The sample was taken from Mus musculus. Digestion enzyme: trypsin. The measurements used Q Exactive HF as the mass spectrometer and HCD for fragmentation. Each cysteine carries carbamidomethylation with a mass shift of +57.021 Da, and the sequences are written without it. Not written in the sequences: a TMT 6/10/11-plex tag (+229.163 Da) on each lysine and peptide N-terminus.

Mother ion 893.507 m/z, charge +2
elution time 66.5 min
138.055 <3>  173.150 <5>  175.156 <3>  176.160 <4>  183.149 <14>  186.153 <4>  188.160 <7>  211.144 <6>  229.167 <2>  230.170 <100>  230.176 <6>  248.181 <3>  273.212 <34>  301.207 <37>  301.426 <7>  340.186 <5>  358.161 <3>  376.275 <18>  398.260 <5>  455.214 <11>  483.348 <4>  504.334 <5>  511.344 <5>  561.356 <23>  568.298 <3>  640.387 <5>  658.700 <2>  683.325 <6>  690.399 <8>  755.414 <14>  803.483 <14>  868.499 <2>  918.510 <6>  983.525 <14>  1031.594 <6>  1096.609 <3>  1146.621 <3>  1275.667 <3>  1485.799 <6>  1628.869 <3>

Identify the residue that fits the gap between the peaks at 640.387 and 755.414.
The residue matching the gap of 115.027 is aspartate (D), residue mass 115.027.

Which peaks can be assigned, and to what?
{"whole tag": 230.17, "b1": 301.21, "a1": 273.21, "y3": 561.36, "y1": 376.28, "PI-28 internal": 183.15, "y5": 803.48, "b7": 983.53, "b5": 755.41, "PIED internal": 455.21, "y4": 690.40, "PI internal": 211.14, "y7": 1031.59, "y11": 1485.80, "PIEDLD internal": 683.33, "y6": 918.51, "b3": 511.34, "b2": 398.26, "b4": 640.39, "PIE internal": 340.19, "y2": 504.33, "a3": 483.35, "b8": 1096.61, "PIEDL internal": 568.30, "y9": 1275.67, "y8": 1146.62, "IED internal": 358.16, "b6": 868.50}

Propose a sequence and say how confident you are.
APIEDLDLEGQK
Confidence: high

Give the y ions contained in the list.
y1, y2, y3, y4, y5, y6, y7, y8, y9 and y11.

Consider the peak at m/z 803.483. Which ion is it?
Peak at m/z 803.483, assigned y5: the last 5 residues (LEGQK), charge 1+.

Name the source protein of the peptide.
Triple functional domain protein (Trio, Q0KL02), residues 270 to 281.

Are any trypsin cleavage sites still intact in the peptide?
No missed sites.